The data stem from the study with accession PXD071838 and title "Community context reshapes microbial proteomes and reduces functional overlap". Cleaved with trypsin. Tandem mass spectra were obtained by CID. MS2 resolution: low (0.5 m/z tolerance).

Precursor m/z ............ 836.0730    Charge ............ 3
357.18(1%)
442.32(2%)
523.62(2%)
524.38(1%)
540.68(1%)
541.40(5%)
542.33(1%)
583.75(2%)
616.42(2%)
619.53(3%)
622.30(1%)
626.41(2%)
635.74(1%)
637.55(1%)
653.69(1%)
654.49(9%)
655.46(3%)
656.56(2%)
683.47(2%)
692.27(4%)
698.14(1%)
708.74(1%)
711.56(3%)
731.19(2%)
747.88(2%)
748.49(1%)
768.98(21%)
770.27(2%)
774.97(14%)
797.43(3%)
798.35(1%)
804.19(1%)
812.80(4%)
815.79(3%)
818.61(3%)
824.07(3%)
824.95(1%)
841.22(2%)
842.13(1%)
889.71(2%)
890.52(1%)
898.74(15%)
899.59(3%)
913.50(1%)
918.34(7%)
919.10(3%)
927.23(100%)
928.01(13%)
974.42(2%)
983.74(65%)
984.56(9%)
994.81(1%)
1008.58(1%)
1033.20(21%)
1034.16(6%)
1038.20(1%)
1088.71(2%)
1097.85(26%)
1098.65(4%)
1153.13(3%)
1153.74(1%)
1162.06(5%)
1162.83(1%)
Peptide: ALQEVLGDSVEQAGSYQDPDKTR - almost certain
Molecular formula: C105H168N30O41
Error: -0.5 ppm
Share of listed intensity explained: 68%
Cleavages seen: 11 of 22
Protein match: Alanine--tRNA ligase (alaS, A0A1M5ZIY5)
Taxon: Butyrivibrio fibrisolvens
Precursor neutral mass: 2505.197 Da
Stretches of unproven order: A1-L2, D8-S9, E11-Q12, G14-D18, P19-R23
Fragment ions: 442.32 is b4, 541.40 is b5, 542.33 is b5 13C, 583.75 is y10^2+, 616.42 is y5, 619.53 is y11^2+, 654.49 is b6, 655.46 is b6 13C, 711.56 is b7, 747.88 is y13^2+, 774.97 is y21^3+, 797.43 is y14^2+, 898.74 is y16^2+, 927.23 is y17^2+, 974.42 is y18-18^2+, 983.74 is y18^2+, 1033.20 is y19^2+, 1097.85 is y20^2+